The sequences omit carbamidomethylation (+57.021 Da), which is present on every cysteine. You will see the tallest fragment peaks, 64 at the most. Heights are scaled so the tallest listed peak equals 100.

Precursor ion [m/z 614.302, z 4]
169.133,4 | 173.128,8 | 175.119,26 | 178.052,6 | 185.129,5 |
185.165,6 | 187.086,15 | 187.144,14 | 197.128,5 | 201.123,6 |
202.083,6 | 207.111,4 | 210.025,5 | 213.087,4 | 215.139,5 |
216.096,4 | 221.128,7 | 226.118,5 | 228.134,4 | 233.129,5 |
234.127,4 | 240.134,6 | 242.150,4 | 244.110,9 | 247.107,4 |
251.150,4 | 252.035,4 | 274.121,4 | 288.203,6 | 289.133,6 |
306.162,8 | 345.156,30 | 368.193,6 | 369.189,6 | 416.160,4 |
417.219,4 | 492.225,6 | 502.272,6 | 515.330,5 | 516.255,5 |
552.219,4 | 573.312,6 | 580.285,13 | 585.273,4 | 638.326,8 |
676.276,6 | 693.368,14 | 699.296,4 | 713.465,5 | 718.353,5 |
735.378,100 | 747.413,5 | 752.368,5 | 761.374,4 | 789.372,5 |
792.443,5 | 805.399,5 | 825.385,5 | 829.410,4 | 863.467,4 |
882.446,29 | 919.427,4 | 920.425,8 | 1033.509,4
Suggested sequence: SNEYSIEKPMEILDQDKQMR (probable)
Theoretical neutral mass: 2453.1567 Da
Explained intensity: 16%
Bond coverage: 8 of 19
Peak annotations: y1 175.119, b2 202.083, y2-NH3 289.133, y2 306.162, y10 2+ 638.326, y12 2+ 752.368, y6 805.399, b14 2+ 825.385, y7 920.425, y8 1033.509

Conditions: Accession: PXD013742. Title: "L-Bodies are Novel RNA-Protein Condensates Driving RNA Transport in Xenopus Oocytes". Organism of origin: Xenopus laevis. The sample: material: oocyte lysate, cross-linked, size-exclusion void-volume fractions; time: stage II oocyte. For digestion, trypsin was used. Which instrument? Q Exactive.